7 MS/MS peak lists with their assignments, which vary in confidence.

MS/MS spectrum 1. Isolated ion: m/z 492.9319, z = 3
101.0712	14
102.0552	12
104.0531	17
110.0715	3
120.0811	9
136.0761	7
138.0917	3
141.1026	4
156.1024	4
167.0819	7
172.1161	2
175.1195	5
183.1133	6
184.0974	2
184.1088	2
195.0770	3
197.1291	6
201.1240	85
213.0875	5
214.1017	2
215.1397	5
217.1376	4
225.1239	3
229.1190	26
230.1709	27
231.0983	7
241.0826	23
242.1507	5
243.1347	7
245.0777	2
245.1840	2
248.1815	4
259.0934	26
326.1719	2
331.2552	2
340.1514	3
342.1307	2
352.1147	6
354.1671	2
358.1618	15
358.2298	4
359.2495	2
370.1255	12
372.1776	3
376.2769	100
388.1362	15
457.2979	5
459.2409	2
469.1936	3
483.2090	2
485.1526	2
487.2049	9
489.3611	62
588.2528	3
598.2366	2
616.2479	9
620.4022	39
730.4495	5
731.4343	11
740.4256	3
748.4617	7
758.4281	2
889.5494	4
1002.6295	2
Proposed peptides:
1. DLEEEIQMLK(tmt) [99%]
Intensity explained: 83%
Stretches of unproven order: D1-L2
Fragment annotation:
101.0712	14	imm(Q)
102.0552	12	imm(E)
104.0531	17	imm(M)
110.0715	3	unassigned
120.0811	9	unassigned
136.0761	7	unassigned
138.0917	3	unassigned
141.1026	4	unassigned
156.1024	4	unassigned
167.0819	7	unassigned
172.1161	2	unassigned
175.1195	5	unassigned
183.1133	6	unassigned
184.0974	2	unassigned
184.1088	2	unassigned
195.0770	3	unassigned
197.1291	6	unassigned
201.1240	85	a2
213.0875	5	unassigned
214.1017	2	unassigned
215.1397	5	internal-LE-CO
217.1376	4	unassigned
225.1239	3	internal-LE-H2O
229.1190	26	b2
230.1709	27	tag ion
231.0983	7	internal-EE-CO
241.0826	23	internal-EE-H2O
242.1507	5	internal-IQ
243.1347	7	internal-LE
245.0777	2	unassigned
245.1840	2	y2^2+
248.1815	4	unassigned
259.0934	26	internal-EE
326.1719	2	unassigned
331.2552	2	unassigned
340.1514	3	b3-H2O
342.1307	2	unassigned
352.1147	6	unassigned
354.1671	2	internal-LEE-H2O
358.1618	15	b3
358.2298	4	unassigned
359.2495	2	y1-NH3
370.1255	12	internal-EEE-H2O
372.1776	3	internal-LEE
376.2769	100	y1
388.1362	15	internal-EEE
457.2979	5	unassigned
459.2409	2	unassigned
469.1936	3	b4-H2O
483.2090	2	unassigned
485.1526	2	unassigned
487.2049	9	b4
489.3611	62	y2
588.2528	3	a5
598.2366	2	b5-H2O
616.2479	9	b5
620.4022	39	y3
730.4495	5	y4-H2O
731.4343	11	y4-NH3
740.4256	3	unassigned
748.4617	7	y4
758.4281	2	unassigned
889.5494	4	unassigned
1002.6295	2	unassigned

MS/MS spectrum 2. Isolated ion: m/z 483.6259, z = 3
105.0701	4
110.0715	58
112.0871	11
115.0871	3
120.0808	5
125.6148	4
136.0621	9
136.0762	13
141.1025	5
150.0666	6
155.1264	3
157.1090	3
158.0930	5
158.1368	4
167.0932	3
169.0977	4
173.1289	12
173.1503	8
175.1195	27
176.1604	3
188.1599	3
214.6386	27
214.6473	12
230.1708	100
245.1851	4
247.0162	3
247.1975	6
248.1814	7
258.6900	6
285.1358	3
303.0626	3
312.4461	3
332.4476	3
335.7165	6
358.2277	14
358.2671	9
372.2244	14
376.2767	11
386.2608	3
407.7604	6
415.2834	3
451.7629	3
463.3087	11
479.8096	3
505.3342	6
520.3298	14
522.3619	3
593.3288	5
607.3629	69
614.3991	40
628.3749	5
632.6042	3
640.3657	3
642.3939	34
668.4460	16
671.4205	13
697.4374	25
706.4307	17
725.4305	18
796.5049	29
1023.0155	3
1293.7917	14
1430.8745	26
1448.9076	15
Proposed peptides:
1. K(tmt)FHTVSGSK(tmt) [65%]
2. (tmt)-KFHTVSGSK(tmt) [30%]
Too few site-determining ions to place the modification firmly.
Fragment annotation for the first candidate:
105.0701	4	unassigned
110.0715	58	imm(H)
112.0871	11	unassigned
115.0871	3	unassigned
120.0808	5	imm(F)
125.6148	4	unassigned
136.0621	9	unassigned
136.0762	13	unassigned
141.1025	5	unassigned
150.0666	6	unassigned
155.1264	3	unassigned
157.1090	3	unassigned
158.0930	5	unassigned
158.1368	4	unassigned
167.0932	3	unassigned
169.0977	4	unassigned
173.1289	12	unassigned
173.1503	8	unassigned
175.1195	27	unassigned
176.1604	3	unassigned
188.1599	3	unassigned
214.6386	27	unassigned
214.6473	12	unassigned
230.1708	100	tag ion
245.1851	4	unassigned
247.0162	3	unassigned
247.1975	6	unassigned
248.1814	7	unassigned
258.6900	6	unassigned
285.1358	3	unassigned
303.0626	3	unassigned
312.4461	3	unassigned
332.4476	3	unassigned
335.7165	6	unassigned
358.2277	14	unassigned
358.2671	9	y1-H2O
372.2244	14	b4^2+
376.2767	11	y1
386.2608	3	unassigned
407.7604	6	unassigned
415.2834	3	unassigned
451.7629	3	unassigned
463.3087	11	y2
479.8096	3	unassigned
505.3342	6	b2
520.3298	14	y3
522.3619	3	unassigned
593.3288	5	unassigned
607.3629	69	y4
614.3991	40	a3
628.3749	5	unassigned
632.6042	3	unassigned
640.3657	3	unassigned
642.3939	34	b3
668.4460	16	unassigned
671.4205	13	unassigned
697.4374	25	unassigned
706.4307	17	y5
725.4305	18	b4-H2O
796.5049	29	unassigned
1023.0155	3	unassigned
1293.7917	14	unassigned
1430.8745	26	unassigned
1448.9076	15	unassigned

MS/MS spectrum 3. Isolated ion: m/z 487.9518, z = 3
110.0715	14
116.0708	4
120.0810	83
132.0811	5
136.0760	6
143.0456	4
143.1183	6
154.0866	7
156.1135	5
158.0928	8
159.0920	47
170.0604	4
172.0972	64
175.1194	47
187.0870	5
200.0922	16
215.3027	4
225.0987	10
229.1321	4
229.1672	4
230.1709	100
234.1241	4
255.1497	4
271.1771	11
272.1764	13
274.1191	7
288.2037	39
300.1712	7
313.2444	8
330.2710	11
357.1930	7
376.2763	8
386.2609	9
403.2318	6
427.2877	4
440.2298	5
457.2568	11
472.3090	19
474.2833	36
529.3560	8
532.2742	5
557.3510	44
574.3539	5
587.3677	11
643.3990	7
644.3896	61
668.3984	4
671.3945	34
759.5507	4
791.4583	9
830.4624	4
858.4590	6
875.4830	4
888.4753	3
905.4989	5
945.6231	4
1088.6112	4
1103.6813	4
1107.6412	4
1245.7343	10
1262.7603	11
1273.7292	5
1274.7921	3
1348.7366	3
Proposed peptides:
1. (tmt)-VK(succ)NFGIWLR [90%]
Intensity explained: 66%
Stretches of unproven order: V1-K2
Fragment annotation:
110.0715	14	unassigned
116.0708	4	unassigned
120.0810	83	imm(F)
132.0811	5	unassigned
136.0760	6	unassigned
143.0456	4	unassigned
143.1183	6	unassigned
154.0866	7	unassigned
156.1135	5	unassigned
158.0928	8	y1-NH3
159.0920	47	imm(W)
170.0604	4	unassigned
172.0972	64	unassigned
175.1194	47	y1
187.0870	5	unassigned
200.0922	16	unassigned
215.3027	4	unassigned
225.0987	10	unassigned
229.1321	4	y3-NH3^2+
229.1672	4	unassigned
230.1709	100	tag ion
234.1241	4	unassigned
255.1497	4	unassigned
271.1771	11	y2-NH3
272.1764	13	internal-IW-CO
274.1191	7	unassigned
288.2037	39	y2
300.1712	7	internal-IW
313.2444	8	unassigned
330.2710	11	unassigned
357.1930	7	internal-GIW
376.2763	8	unassigned
386.2609	9	unassigned
403.2318	6	unassigned
427.2877	4	unassigned
440.2298	5	unassigned
457.2568	11	y3-NH3
472.3090	19	unassigned
474.2833	36	y3
529.3560	8	a2
532.2742	5	unassigned
557.3510	44	b2
574.3539	5	unassigned
587.3677	11	y4
643.3990	7	a3
644.3896	61	y5
668.3984	4	unassigned
671.3945	34	b3
759.5507	4	unassigned
791.4583	9	y6
830.4624	4	unassigned
858.4590	6	b5-NH3
875.4830	4	b5
888.4753	3	y7-NH3
905.4989	5	y7
945.6231	4	unassigned
1088.6112	4	unassigned
1103.6813	4	unassigned
1107.6412	4	unassigned
1245.7343	10	unassigned
1262.7603	11	unassigned
1273.7292	5	unassigned
1274.7921	3	unassigned
1348.7366	3	unassigned

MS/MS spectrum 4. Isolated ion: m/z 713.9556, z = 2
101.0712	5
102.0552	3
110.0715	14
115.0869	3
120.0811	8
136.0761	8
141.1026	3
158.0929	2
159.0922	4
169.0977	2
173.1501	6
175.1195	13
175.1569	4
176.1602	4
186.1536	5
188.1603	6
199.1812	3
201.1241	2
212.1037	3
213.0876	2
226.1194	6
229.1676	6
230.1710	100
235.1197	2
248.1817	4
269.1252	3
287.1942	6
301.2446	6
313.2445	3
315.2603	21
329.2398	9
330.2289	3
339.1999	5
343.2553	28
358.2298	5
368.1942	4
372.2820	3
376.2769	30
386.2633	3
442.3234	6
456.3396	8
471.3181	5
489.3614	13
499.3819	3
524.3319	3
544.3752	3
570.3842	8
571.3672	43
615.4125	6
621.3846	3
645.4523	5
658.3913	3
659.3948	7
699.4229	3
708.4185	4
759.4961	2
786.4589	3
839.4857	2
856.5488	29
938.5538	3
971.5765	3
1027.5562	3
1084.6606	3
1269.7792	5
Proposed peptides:
1. (tmt)-IIDPNGVIK(tmt) [99%]
Intensity explained: 56%
Stretches of unproven order: none
Fragment annotation:
101.0712	5	unassigned
102.0552	3	unassigned
110.0715	14	unassigned
115.0869	3	unassigned
120.0811	8	unassigned
136.0761	8	unassigned
141.1026	3	unassigned
158.0929	2	unassigned
159.0922	4	unassigned
169.0977	2	unassigned
173.1501	6	unassigned
175.1195	13	unassigned
175.1569	4	unassigned
176.1602	4	unassigned
186.1536	5	unassigned
188.1603	6	unassigned
199.1812	3	unassigned
201.1241	2	unassigned
212.1037	3	unassigned
213.0876	2	unassigned
226.1194	6	unassigned
229.1676	6	unassigned
230.1710	100	tag ion
235.1197	2	unassigned
248.1817	4	unassigned
269.1252	3	internal-PNG
287.1942	6	unassigned
301.2446	6	unassigned
313.2445	3	unassigned
315.2603	21	a1
329.2398	9	unassigned
330.2289	3	unassigned
339.1999	5	unassigned
343.2553	28	b1
358.2298	5	unassigned
368.1942	4	internal-PNGV
372.2820	3	unassigned
376.2769	30	y1
386.2633	3	unassigned
442.3234	6	unassigned
456.3396	8	b2
471.3181	5	unassigned
489.3614	13	y2
499.3819	3	unassigned
524.3319	3	unassigned
544.3752	3	unassigned
570.3842	8	unassigned
571.3672	43	b3
615.4125	6	unassigned
621.3846	3	unassigned
645.4523	5	y4
658.3913	3	unassigned
659.3948	7	unassigned
699.4229	3	unassigned
708.4185	4	unassigned
759.4961	2	y5
786.4589	3	unassigned
839.4857	2	b6
856.5488	29	y6
938.5538	3	b7
971.5765	3	y7
1027.5562	3	unassigned
1084.6606	3	y8
1269.7792	5	unassigned

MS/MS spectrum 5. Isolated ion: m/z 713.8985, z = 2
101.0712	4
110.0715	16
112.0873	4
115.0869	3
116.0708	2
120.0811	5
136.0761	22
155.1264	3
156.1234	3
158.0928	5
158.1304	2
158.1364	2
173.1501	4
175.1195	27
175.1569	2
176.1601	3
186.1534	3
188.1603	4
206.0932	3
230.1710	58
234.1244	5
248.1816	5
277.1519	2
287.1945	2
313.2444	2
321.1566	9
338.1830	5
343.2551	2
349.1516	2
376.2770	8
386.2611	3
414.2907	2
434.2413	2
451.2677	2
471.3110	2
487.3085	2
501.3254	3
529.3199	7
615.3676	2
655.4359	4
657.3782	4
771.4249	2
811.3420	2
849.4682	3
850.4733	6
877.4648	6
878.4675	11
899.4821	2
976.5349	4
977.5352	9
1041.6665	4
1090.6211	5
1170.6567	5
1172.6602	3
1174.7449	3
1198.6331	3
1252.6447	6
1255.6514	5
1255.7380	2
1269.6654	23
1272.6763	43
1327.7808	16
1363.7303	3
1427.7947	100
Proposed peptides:
1. (tmt)-AK(succ)QGYVIYR [90%]
Intensity explained: 32%
Stretches of unproven order: A1-K2, G4-Y5
Fragment annotation:
101.0712	4	imm(Q)
110.0715	16	unassigned
112.0873	4	imm(R-NH3)
115.0869	3	unassigned
116.0708	2	unassigned
120.0811	5	unassigned
136.0761	22	imm(Y)
155.1264	3	unassigned
156.1234	3	unassigned
158.0928	5	y1-NH3
158.1304	2	unassigned
158.1364	2	unassigned
173.1501	4	unassigned
175.1195	27	y1
175.1569	2	unassigned
176.1601	3	unassigned
186.1534	3	unassigned
188.1603	4	unassigned
206.0932	3	unassigned
230.1710	58	tag ion
234.1244	5	unassigned
248.1816	5	unassigned
277.1519	2	unassigned
287.1945	2	unassigned
313.2444	2	unassigned
321.1566	9	y2-NH3
338.1830	5	y2
343.2551	2	unassigned
349.1516	2	unassigned
376.2770	8	unassigned
386.2611	3	unassigned
414.2907	2	unassigned
434.2413	2	y3-NH3
451.2677	2	y3
471.3110	2	unassigned
487.3085	2	unassigned
501.3254	3	a2
529.3199	7	b2
615.3676	2	unassigned
655.4359	4	unassigned
657.3782	4	b3
771.4249	2	unassigned
811.3420	2	unassigned
849.4682	3	a5
850.4733	6	unassigned
877.4648	6	b5
878.4675	11	unassigned
899.4821	2	unassigned
976.5349	4	b6
977.5352	9	unassigned
1041.6665	4	unassigned
1090.6211	5	unassigned
1170.6567	5	unassigned
1172.6602	3	unassigned
1174.7449	3	unassigned
1198.6331	3	unassigned
1252.6447	6	unassigned
1255.6514	5	unassigned
1255.7380	2	unassigned
1269.6654	23	unassigned
1272.6763	43	unassigned
1327.7808	16	unassigned
1363.7303	3	unassigned
1427.7947	100	unassigned

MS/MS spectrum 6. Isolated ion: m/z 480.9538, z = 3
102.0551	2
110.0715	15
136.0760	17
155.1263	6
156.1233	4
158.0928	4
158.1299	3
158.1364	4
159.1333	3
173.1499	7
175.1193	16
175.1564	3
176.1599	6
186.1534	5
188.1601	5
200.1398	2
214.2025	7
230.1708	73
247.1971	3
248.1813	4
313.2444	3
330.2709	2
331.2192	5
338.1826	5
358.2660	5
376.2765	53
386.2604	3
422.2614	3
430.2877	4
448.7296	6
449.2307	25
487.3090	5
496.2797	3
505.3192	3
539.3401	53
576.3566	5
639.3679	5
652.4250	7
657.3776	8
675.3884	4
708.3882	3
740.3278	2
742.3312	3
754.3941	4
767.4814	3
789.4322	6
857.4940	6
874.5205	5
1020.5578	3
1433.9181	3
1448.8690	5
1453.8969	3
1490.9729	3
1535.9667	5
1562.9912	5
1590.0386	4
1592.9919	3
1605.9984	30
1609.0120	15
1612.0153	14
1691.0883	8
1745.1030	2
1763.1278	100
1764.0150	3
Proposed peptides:
1. K(tmt)ETSNLYK(tmt) [55%]
2. (tmt)-KETSNLYK(tmt) [35%]
3. none of these [10%]
Too few site-determining ions to place the modification firmly.
Fragment annotation for the first candidate:
102.0551	2	imm(E)
110.0715	15	unassigned
136.0760	17	imm(Y)
155.1263	6	unassigned
156.1233	4	unassigned
158.0928	4	unassigned
158.1299	3	unassigned
158.1364	4	unassigned
159.1333	3	unassigned
173.1499	7	unassigned
175.1193	16	unassigned
175.1564	3	unassigned
176.1599	6	unassigned
186.1534	5	unassigned
188.1601	5	unassigned
200.1398	2	unassigned
214.2025	7	unassigned
230.1708	73	tag ion
247.1971	3	unassigned
248.1813	4	unassigned
313.2444	3	unassigned
330.2709	2	a1
331.2192	5	unassigned
338.1826	5	unassigned
358.2660	5	y1-H2O
376.2765	53	y1
386.2604	3	unassigned
422.2614	3	unassigned
430.2877	4	unassigned
448.7296	6	unassigned
449.2307	25	unassigned
487.3090	5	b2
496.2797	3	unassigned
505.3192	3	unassigned
539.3401	53	y2
576.3566	5	unassigned
639.3679	5	unassigned
652.4250	7	y3
657.3776	8	b4-H2O
675.3884	4	b4
708.3882	3	unassigned
740.3278	2	unassigned
742.3312	3	unassigned
754.3941	4	unassigned
767.4814	3	unassigned
789.4322	6	b5
857.4940	6	unassigned
874.5205	5	unassigned
1020.5578	3	unassigned
1433.9181	3	unassigned
1448.8690	5	unassigned
1453.8969	3	unassigned
1490.9729	3	unassigned
1535.9667	5	unassigned
1562.9912	5	unassigned
1590.0386	4	unassigned
1592.9919	3	unassigned
1605.9984	30	unassigned
1609.0120	15	unassigned
1612.0153	14	unassigned
1691.0883	8	unassigned
1745.1030	2	unassigned
1763.1278	100	unassigned
1764.0150	3	unassigned

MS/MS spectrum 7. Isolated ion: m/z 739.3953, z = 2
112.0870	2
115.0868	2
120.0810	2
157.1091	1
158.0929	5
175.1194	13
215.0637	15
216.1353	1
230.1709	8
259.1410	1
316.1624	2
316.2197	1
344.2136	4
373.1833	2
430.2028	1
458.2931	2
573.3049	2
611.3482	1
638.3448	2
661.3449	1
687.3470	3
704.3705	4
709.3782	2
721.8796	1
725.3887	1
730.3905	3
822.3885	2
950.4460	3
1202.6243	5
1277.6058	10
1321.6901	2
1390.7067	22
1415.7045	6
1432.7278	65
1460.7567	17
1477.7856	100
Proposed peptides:
1. (tmt)-NR(me2)GAGGFGGGGGTR [40%]
2. none of these [60%]
Fragment annotation:
112.0870	2	imm(R-NH3)
115.0868	2	unassigned
120.0810	2	imm(F)
157.1091	1	y1-H2O
158.0929	5	y1-NH3
175.1194	13	y1
215.0637	15	unassigned
216.1353	1	unassigned
230.1709	8	tag ion
259.1410	1	y2-NH3
316.1624	2	y3-NH3
316.2197	1	a1
344.2136	4	b1
373.1833	2	y4-NH3
430.2028	1	y5-NH3
458.2931	2	unassigned
573.3049	2	b11^2+
611.3482	1	unassigned
638.3448	2	unassigned
661.3449	1	unassigned
687.3470	3	unassigned
704.3705	4	unassigned
709.3782	2	unassigned
721.8796	1	unassigned
725.3887	1	unassigned
730.3905	3	precursor-H2O^2+
822.3885	2	y10
950.4460	3	y12
1202.6243	5	b12
1277.6058	10	unassigned
1321.6901	2	unassigned
1390.7067	22	unassigned
1415.7045	6	unassigned
1432.7278	65	unassigned
1460.7567	17	unassigned
1477.7856	100	precursor

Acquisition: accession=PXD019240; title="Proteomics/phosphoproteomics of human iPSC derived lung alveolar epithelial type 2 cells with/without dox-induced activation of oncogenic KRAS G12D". The biological source of the sample is Homo sapiens. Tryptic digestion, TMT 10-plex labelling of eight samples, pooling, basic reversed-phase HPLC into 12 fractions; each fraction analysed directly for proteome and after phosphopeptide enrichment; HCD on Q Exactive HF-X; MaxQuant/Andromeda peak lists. Proteolytic enzyme: trypsin. Instrument | Q Exactive HF-X. Charge deconvolution was applied to those fragments whose charge was readable.